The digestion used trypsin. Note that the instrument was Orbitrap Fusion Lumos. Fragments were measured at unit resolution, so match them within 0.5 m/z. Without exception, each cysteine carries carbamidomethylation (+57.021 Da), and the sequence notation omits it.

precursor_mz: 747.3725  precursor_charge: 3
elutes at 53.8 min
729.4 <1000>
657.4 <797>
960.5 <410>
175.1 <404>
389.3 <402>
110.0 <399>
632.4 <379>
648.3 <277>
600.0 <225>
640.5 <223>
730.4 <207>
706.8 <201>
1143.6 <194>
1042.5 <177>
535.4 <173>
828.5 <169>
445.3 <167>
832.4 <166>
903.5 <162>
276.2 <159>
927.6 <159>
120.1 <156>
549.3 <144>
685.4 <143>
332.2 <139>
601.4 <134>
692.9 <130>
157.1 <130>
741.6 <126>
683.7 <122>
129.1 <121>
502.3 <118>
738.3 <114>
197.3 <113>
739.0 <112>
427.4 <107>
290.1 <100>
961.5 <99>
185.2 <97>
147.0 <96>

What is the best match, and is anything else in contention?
{"GRGETLAFAGHTDVVPAGDVDR": "99%"}

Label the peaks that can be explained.
| m/z | ion |
|---|---|
| 175.1 | y1 |
| 290.1 | y2 |
| 389.3 | y3 |
| 632.4 | y6 |
| 729.4 | y7 |
| 828.5 | y8 |
| 927.6 | y9 |
| 1042.5 | y10 |
| 1143.6 | y11 |
| 685.4 | b7 |
| 832.4 | b8 |
| 903.5 | b9 |
| 960.5 | b10 |
| 549.3 | b11^2 |
| 600.0 | b12^2 |
| 706.8 | b14^2 |
| 157.1 | y1-18 |
| 197.3 | b2-17 |
| 648.3 | b13-18^2 |
| 657.4 | b13^2 or y19^3 |
| 741.6 | p-18^3 |
| 110.0 | imm H |
| 120.1 | imm F |
| 730.4 | y7+i |
| 961.5 | b10+i |

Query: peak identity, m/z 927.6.
The peak at m/z 927.6 is assigned to y9, which represents the last 9 residues (VVPAGDVDR), charge 1+.

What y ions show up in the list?
y1, y2, y3, y6, y7, y8, y9, y10 and y11.

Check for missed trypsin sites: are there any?
The enzyme failed to cut after R2, giving a count of 1.